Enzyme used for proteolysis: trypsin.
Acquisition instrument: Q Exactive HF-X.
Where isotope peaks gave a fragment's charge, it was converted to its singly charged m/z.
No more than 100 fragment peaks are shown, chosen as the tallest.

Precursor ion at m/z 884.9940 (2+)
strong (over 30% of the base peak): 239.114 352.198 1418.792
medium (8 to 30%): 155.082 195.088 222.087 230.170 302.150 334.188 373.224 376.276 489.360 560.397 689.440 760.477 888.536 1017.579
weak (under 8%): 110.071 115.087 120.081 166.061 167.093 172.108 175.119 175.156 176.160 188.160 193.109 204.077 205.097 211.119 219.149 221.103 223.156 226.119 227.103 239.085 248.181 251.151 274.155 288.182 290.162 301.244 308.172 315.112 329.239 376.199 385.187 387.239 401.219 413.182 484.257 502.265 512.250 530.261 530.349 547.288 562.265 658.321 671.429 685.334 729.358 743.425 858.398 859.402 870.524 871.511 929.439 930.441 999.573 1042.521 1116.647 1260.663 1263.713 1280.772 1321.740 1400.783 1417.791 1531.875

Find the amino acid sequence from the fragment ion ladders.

With m/z 884.9940 and charge 2+, the precursor has a neutral mass of 1767.973 Da.

y-ion ladder, read starting at the C-terminus, from H2O plus a proton (19.018):
y1 376.276: +357.258 = K(+229.16)
y2 489.360: +113.084 = L/I
y3 560.397: +71.037 = A
y4 689.440: +129.043 = E
y5 760.477: +71.037 = A
y6 888.536: +128.059 = Q
y7 1017.579: +129.043 = E
y8 1116.647: +99.068 = V
y9 1263.713: +147.066 = F
y11 1417.791: +154.078 = tentatively G + P, order unknown
End of the y ladder to MH+: 351.19 = an open gap

Here is the b series, read from the N-terminus and starting from a proton (1.007):
b2 239.114: +238.107 = tentatively H + T, order unknown
b3 352.198: +113.084 = L/I

Combined: {238.107}L{154.078}FVEQAEALK[+229.1629]. These steps give only the mass of each gap. I and L are not distinguished.

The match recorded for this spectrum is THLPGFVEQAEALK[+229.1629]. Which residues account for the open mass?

238.107 = TH (calculated 238.107)
154.078 = PG (calculated 154.074)
Whole peptide: calculated 1767.972 Da, measured 1767.973.

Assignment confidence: very strong, 99%
What each peak is: 376.276 (y1); 489.360 (y2); 560.397 (y3); 689.440 (y4); 760.477 (y5); 888.536 (y6); 1017.579 (y7); 1116.647 (y8); 1263.713 (y9); 1417.791 (y11); 239.114 (b2); 352.198 (b3); 671.429 (y4-H2O); 870.524 (y6-H2O); 871.511 (y6-NH3); 999.573 (y7-H2O); 221.103 (b2-H2O); 334.188 (b3-H2O); 211.119 (a2); 155.082 (int PG); 205.097 (int GF); 223.156 (int HL-CO); 251.151 (int HL); 302.150 (int PGF); 401.219 (int PGFV); 530.261 (int PGFVE); 658.321 (int PGFVEQ); 110.071 (imm. H); 120.081 (imm. F); 230.170 (whole tag)